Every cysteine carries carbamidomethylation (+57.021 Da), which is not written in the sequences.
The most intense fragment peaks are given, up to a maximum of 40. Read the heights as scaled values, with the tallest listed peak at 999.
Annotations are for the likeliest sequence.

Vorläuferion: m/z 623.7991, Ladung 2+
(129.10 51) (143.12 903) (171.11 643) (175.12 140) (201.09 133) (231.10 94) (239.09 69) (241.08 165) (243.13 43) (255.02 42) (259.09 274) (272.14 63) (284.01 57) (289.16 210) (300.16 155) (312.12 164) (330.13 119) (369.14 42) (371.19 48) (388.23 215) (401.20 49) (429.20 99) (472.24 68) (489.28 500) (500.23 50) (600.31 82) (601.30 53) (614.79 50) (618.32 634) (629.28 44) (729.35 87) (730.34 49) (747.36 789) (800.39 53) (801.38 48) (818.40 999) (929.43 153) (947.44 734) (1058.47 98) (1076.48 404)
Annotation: 175.12: y(1), 289.16: y(2), 388.23: y(3), 489.28: y(4), 618.32: y(5), 747.36: y(6), 818.40: y(7), 947.44: y(8), 1076.48: y(9), 171.11: b(2), 300.16: b(3), 429.20: b(4), 500.23: b(5), 629.28: b(6), 272.14: y(2)-NH3, 600.31: y(5)-H2O, 601.30: y(5)-NH3, 729.35: y(6)-H2O, 730.34: y(6)-NH3, 800.39: y(7)-H2O, 801.38: y(7)-NH3, 929.43: y(8)-H2O, 1058.47: y(9)-H2O, 143.12: a(2), 401.20: a(4), 614.79: parent-H2O^2, 201.09: int(EA), 231.10: int(ET), 241.08: int(EE-H2O), 243.13: int(LE), 259.09: int(EE), 312.12: int(EEA-H2O), 330.13: int(EEA)
Top candidate: GLEEAEETVNR
Est. probability: 99%
PTMs: none | Chemical formula: C50H83N15O22 | Calculated mass: 1245.5837 Da | Precursor mass error: -0.0 ppm | Explained intensity: 96% | Neutral mass: 1245.584 Da | Order not fixed by the main ion series: G1-L2

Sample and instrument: Sample from Homo sapiens. These are HCD spectra.